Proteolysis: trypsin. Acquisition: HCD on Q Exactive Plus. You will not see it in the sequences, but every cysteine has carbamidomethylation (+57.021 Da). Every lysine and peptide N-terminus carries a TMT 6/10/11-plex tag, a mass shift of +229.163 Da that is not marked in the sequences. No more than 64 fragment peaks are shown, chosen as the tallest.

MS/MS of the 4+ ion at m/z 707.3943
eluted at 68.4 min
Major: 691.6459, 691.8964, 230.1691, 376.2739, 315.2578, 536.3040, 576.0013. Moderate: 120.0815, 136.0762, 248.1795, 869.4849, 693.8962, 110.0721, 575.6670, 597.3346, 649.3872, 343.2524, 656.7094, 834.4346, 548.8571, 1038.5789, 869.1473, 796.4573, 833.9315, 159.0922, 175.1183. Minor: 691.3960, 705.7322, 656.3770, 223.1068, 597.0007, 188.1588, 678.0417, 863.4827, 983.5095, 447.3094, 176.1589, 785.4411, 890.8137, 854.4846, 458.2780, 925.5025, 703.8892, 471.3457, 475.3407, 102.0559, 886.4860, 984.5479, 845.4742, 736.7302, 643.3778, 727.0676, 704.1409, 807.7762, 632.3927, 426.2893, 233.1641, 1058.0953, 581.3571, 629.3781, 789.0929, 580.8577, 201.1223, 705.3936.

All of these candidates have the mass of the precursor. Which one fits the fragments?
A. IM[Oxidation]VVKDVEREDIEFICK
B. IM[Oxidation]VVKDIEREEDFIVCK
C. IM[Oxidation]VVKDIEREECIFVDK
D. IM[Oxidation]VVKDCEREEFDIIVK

A, i.e. IM[Oxidation]VVKDVEREDIEFICK. The counts of b and y ions that match are 10 for A, 5 for B, 4 for C and 5 for D.

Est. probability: 99%
Assigned peaks:
Imm-E	102.0559
Imm-F	120.0815
whole tag	230.1691
a1	315.2578
b1	343.2524
y1	376.2739
b2-CH4SO	426.2893
y2	536.3040
b6^2	580.8577
b6^2+i	581.3571
b11^3	597.0007
y3	649.3872
precursor-CH4SO^4	691.3960
y4	796.4573
y11^2	833.9315
y11^2+i	834.4346
b11-NH3^2	886.4860
y5	925.5025
y6	1038.5789